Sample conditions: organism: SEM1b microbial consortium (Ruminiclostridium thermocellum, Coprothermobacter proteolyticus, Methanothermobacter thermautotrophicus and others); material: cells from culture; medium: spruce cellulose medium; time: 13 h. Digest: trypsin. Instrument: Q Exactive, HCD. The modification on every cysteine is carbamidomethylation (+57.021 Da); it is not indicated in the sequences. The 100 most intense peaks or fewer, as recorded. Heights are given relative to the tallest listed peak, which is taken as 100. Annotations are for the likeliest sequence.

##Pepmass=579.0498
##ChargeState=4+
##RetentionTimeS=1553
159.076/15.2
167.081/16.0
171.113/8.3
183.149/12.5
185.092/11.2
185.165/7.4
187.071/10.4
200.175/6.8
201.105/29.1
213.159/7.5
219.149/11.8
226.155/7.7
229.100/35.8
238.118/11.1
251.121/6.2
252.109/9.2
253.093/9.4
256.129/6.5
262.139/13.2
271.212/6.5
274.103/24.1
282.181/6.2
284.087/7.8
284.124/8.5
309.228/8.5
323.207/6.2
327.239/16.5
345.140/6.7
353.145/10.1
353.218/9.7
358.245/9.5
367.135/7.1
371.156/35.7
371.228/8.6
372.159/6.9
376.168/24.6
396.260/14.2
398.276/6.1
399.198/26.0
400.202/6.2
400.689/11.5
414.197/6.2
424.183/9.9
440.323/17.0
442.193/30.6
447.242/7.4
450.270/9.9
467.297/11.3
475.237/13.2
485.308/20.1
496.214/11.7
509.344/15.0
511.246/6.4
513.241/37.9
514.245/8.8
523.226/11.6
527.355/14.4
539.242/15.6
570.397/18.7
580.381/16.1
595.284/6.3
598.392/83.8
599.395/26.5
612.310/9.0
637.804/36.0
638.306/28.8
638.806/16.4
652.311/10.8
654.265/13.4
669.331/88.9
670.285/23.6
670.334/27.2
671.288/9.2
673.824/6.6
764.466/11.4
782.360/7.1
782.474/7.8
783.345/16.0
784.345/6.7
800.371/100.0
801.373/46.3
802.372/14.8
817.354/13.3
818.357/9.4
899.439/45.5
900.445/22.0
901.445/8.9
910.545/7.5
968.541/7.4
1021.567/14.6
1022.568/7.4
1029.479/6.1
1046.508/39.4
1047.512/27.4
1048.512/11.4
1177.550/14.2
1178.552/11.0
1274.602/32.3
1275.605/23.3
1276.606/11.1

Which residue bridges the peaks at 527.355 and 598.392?
The spacing comes out at 71.037. That corresponds to alanine (A), residue mass 71.037.

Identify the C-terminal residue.
It is lysine (K).

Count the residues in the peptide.
Residues: 22.

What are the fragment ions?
[(159.076, "internal SA"), (167.081, "internal PS-H2O"), (185.092, "internal PS"), (185.165, "internal VI-CO"), (187.071, "internal AD"), (200.175, "a2"), (201.105, "internal PM-CO"), (213.159, "internal VI"), (229.100, "internal PM"), (238.118, "internal SAP-H2O"), (252.109, "internal NH"), (253.093, "internal HD"), (256.129, "internal SAP"), (262.139, "y2"), (274.103, "internal SAD"), (284.124, "internal DAP"), (309.228, "b3-H2O"), (327.239, "b3"), (345.140, "internal SADA"), (367.135, "internal NHD"), (371.156, "internal PSAD"), (371.228, "internal VISA"), (372.159, "internal PSAD iso1"), (376.168, "internal PMF"), (399.198, "y3"), (400.202, "y3 iso1"), (400.689, "y7^2+"), (440.323, "b4"), (442.193, "internal PSADA"), (475.237, "internal PMFV"), (496.214, "y4-NH3"), (509.344, "b5-H2O"), (513.241, "y4"), (514.245, "y4 iso1"), (527.355, "b5"), (539.242, "internal PSADAP"), (570.397, "a6"), (595.284, "y5-NH3"), (598.392, "b6"), (599.395, "b6 iso1"), (612.310, "y5"), (637.804, "y11^2+"), (638.306, "y11^2+ iso1"), (638.806, "y11^2+ iso2"), (652.311, "y6-NH3"), (669.331, "y6"), (670.334, "y6 iso1"), (764.466, "b8-H2O"), (782.360, "y7-H2O"), (782.474, "b8"), (783.345, "y7-NH3"), (784.345, "y7-NH3 iso1"), (800.371, "y7"), (801.373, "y7 iso1"), (802.372, "y7 iso2"), (899.439, "y8"), (900.445, "y8 iso1"), (901.445, "y8 iso2"), (968.541, "b10"), (1021.567, "b11-H2O"), (1022.568, "b11-H2O iso1"), (1029.479, "y9-NH3"), (1046.508, "y9"), (1047.512, "y9 iso1"), (1048.512, "y9 iso2"), (1177.550, "y10"), (1178.552, "y10 iso1"), (1274.602, "y11"), (1275.605, "y11 iso1"), (1276.606, "y11 iso2")]

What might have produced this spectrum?
KVVISAPSADAPMFVMGVNHDK
Estimated probability: 0.99

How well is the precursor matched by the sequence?
By calculation the m/z is 579.0487, which means an error of +1.9 ppm.

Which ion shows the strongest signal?
The ion y7 accounts for m/z 800.371: the last 7 residues (MGVNHDK), charge 1+.

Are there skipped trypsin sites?
Cleavage did not occur after K1; the total is 1.